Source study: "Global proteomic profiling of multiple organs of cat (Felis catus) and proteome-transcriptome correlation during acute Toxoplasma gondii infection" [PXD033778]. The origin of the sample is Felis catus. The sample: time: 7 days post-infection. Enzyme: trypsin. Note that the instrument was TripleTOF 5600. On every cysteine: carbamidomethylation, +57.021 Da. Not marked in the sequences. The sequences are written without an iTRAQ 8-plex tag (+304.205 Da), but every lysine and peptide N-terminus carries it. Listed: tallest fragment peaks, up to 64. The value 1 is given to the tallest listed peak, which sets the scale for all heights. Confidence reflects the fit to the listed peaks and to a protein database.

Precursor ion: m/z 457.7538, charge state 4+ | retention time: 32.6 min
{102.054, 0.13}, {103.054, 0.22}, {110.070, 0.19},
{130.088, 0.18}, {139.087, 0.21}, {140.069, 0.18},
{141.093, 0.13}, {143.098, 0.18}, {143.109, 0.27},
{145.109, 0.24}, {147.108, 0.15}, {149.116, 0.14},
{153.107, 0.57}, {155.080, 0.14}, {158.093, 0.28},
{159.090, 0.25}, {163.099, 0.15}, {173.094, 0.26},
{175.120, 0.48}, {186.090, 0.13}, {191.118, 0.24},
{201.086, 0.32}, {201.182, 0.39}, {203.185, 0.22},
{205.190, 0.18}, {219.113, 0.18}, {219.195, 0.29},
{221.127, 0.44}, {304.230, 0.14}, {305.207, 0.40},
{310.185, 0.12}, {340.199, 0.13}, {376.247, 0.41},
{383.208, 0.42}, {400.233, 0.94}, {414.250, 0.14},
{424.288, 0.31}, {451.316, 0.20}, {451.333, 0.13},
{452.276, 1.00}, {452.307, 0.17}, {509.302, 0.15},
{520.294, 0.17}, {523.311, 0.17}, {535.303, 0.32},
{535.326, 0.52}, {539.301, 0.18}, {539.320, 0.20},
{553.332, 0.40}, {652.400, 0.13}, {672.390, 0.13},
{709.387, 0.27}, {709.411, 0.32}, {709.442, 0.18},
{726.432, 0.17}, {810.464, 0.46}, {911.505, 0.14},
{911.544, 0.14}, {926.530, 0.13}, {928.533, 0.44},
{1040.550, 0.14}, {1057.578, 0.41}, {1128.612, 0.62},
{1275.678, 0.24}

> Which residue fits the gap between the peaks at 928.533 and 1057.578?
Between the peaks lies a gap of 129.045, matching glutamate (E), for which the residue mass is 129.043.

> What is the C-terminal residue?
Residue: arginine (R).

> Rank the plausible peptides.
FTFAETTGLRPGAR, confident

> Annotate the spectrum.
b1 452.276
y4 400.233
y11 1128.612
b2-18 535.326
y1 175.120
y8-17 810.464
y9 928.533
y4-17 383.208
y10 1057.578
b2 553.332
int. AE 201.086
y7-17 709.411
a1 424.288
y1-17 158.093
int. AE-28 173.094
y12 1275.678
int. FA-28 191.118
y5-17 539.301
int. FA 219.113
y10-18(2+) 520.294
y7 726.432
y10-17 1040.550
y8(2+) 414.250
y9-17 911.505
immonium E 102.054
y6-17 652.400
a3 672.390
y9(3+) 310.185

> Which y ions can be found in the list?
y1, y4, y7, y8, y9, y10, y11 and y12.

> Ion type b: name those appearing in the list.
b1 and b2.

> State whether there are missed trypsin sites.
None present.